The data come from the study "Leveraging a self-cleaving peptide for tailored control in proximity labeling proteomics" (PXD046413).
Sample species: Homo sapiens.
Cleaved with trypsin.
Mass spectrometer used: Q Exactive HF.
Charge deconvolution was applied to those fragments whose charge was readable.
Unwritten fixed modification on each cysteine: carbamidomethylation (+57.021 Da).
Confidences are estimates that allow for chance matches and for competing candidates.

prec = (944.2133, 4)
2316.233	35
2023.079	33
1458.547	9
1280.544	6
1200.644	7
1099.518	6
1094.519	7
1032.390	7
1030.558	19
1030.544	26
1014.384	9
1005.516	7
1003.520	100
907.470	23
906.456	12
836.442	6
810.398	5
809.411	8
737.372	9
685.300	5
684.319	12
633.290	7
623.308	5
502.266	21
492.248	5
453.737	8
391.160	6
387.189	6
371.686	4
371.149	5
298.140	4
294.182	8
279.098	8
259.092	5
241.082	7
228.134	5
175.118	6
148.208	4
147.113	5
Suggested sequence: EEEEEEKEPEAEPPVPPQVSVEVALPPPAEHEVK
Certainty: toss-up, 60%
Precursor neutral mass: 3772.824 Da
Fragment assignments: y9 = 1003.520; y22 = 2316.233; y19 = 2023.079; y9(2+) = 502.266; y8 = 906.456; b12 = 1458.547; b8-H2O = 1014.384; internal PPV = 294.182; y8(2+) = 453.737; y7 = 809.411; b2-H2O = 241.082; b8 = 1032.390; b2 = 259.092; internal QV = 228.134; y5-H2O = 623.308; y1 = 147.113; internal PEA = 298.140